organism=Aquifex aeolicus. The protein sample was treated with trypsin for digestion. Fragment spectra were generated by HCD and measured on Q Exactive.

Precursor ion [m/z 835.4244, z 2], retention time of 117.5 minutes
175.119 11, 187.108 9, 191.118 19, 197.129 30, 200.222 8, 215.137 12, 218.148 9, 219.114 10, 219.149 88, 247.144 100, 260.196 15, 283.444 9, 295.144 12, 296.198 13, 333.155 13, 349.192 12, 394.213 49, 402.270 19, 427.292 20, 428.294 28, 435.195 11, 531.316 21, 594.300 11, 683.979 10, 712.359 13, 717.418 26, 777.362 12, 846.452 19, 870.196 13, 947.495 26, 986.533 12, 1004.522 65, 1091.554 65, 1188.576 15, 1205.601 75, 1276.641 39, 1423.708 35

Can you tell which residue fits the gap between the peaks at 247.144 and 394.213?
Gap: 147.069 | Match: phenylalanine (F) | Residue mass: 147.068

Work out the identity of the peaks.
y2 +IK	260.196
y4 +AA	402.270
y5 +E	531.316
y7 +SV	717.418
y8 +E	846.452
y9 +T	947.495
y10 +G	1004.522
y11 +S	1091.554
y12 +N	1205.601
y13 +A	1276.641
y14 +F	1423.708
y14^2	712.359
b2 +VF	247.144
b3 +F	394.213
y10-H2O	986.533
y12-NH3	1188.576
y12-H2O^2	594.300
y15-NH3^2	777.362
a2	219.149
internal SV	187.108
internal FA-CO	191.118
internal FA	219.114
internal FF	295.144
internal FAN	333.155

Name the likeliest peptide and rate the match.
- VFFANSGTESVEAAIK (0.99)

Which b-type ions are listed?
b2 and b3.

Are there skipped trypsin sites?
None were missed.